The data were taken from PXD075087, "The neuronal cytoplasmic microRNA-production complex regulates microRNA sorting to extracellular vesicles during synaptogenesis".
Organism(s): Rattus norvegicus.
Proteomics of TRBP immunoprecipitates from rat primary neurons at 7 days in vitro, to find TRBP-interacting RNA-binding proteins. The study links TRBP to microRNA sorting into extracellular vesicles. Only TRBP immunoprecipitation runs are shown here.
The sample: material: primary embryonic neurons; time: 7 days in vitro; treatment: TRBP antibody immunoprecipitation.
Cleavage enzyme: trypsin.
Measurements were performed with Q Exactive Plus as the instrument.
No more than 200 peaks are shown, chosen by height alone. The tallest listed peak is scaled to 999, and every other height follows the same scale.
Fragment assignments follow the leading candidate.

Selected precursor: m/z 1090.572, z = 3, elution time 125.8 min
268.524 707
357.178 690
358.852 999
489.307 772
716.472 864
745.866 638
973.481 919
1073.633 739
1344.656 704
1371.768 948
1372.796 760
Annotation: y4 (489.307) | y6 (716.472) | y9 (1073.633) | y12 (1371.768) | b9 (973.481) | b12 (1344.656) | internal-DLQ (357.178)
Sequence: KLDGETTDLQDQIAELQAQVDELKVQLTK (prob. 60%)
Neutral mass: 3268.694 Da